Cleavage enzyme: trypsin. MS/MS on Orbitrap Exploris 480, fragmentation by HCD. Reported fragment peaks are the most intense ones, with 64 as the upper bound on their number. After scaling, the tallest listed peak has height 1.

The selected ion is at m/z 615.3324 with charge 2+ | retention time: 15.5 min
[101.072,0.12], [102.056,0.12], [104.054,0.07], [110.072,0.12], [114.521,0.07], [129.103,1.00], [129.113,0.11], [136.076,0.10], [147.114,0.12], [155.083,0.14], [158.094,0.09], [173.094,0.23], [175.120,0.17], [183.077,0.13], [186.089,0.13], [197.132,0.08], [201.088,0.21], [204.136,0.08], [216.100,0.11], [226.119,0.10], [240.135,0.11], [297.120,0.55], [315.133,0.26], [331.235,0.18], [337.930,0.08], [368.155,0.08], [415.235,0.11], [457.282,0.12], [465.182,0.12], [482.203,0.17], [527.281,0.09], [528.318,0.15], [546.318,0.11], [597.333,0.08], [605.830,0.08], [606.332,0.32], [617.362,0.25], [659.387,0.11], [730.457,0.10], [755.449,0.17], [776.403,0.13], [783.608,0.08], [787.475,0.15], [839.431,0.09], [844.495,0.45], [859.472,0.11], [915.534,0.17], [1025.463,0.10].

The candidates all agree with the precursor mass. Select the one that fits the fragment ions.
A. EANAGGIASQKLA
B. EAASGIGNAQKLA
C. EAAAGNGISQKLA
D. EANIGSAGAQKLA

Option A, EANAGGIASQKLA.

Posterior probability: 99%
Peak annotations:
* 331.235 = y3
* 546.318 = y5
* 617.362 = y6
* 730.457 = y7
* 787.475 = y8
* 844.495 = y9
* 915.534 = y10
* 201.088 = b2
* 315.133 = b3
* 528.318 = y5-H2O
* 183.077 = b2-H2O
* 297.120 = b3-H2O
* 368.155 = b4-H2O
* 482.203 = b6-H2O
* 102.056 = a1
* 173.094 = a2
* 606.332 = precursor-H2O²⁺
* 158.094 = int(AN-CO)
* 186.089 = int(AN)
* 216.100 = int(SQ)
* 415.235 = int(ASQK)
* 457.282 = int(SQKL)
* 101.072 = immonium Q